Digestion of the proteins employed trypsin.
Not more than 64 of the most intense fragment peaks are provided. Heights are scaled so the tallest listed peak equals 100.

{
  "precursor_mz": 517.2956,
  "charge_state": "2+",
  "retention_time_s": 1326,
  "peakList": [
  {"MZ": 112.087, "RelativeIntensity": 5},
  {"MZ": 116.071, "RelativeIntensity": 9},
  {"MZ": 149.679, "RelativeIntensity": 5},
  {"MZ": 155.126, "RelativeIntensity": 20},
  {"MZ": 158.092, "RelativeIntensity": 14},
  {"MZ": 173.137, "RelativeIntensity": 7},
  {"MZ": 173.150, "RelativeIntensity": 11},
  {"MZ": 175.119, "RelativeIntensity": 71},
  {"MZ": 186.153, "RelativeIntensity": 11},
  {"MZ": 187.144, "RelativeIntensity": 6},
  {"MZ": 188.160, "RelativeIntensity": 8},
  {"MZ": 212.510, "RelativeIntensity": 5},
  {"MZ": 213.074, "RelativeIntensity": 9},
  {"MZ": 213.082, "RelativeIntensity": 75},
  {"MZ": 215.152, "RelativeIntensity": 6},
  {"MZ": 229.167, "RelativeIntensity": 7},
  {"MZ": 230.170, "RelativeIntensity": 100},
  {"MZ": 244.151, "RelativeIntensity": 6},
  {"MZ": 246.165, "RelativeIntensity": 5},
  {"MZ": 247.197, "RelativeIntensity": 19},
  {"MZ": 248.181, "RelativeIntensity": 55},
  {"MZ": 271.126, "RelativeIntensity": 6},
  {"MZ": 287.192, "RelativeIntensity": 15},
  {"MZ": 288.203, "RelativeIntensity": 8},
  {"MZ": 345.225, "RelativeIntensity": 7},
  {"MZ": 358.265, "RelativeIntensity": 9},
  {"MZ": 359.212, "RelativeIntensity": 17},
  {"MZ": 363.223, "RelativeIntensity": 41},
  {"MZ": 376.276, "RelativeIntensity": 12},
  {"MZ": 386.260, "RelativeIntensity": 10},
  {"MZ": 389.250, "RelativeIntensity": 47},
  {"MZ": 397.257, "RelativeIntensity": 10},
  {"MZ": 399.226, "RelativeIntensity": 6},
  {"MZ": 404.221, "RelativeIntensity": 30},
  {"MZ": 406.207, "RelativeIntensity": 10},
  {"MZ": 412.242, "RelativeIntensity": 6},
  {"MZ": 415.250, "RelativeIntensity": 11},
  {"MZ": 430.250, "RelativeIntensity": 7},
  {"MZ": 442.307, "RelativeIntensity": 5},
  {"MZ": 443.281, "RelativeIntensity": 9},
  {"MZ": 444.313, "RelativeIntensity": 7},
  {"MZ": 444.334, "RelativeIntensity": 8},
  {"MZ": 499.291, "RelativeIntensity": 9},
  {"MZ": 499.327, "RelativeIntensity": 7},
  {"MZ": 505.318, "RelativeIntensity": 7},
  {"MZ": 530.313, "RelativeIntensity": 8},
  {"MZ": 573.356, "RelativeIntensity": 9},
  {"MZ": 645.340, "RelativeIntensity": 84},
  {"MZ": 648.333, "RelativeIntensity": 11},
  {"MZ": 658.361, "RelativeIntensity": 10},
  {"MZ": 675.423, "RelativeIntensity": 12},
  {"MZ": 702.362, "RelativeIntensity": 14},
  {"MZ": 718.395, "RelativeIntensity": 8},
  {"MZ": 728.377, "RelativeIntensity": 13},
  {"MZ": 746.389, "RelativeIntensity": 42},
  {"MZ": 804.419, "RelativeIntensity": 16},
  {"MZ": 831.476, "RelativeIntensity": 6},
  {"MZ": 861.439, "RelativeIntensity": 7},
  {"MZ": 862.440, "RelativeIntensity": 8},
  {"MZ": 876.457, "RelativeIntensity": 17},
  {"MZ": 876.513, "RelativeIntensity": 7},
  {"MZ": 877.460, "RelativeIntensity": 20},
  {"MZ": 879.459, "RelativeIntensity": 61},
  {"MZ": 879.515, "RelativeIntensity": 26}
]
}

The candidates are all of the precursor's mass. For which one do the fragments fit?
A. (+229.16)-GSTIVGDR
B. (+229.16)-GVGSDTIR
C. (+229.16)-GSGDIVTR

Candidate B: (+229.16)-GVGSDTIR. Count the b and y ions that match: 2 for A, 10 for B and 2 for C.

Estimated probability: 0.99
Annotation:
immonium R-17: 112.087
y1-17: 158.092
y1: 175.119
intact tag: 230.170
b1: 287.192
y2: 288.203
a2: 358.265
b2: 386.260
y3: 389.250
b3: 443.281
b4: 530.313
b5: 645.340
y6: 648.333
a6: 718.395
b6-18: 728.377
b6: 746.389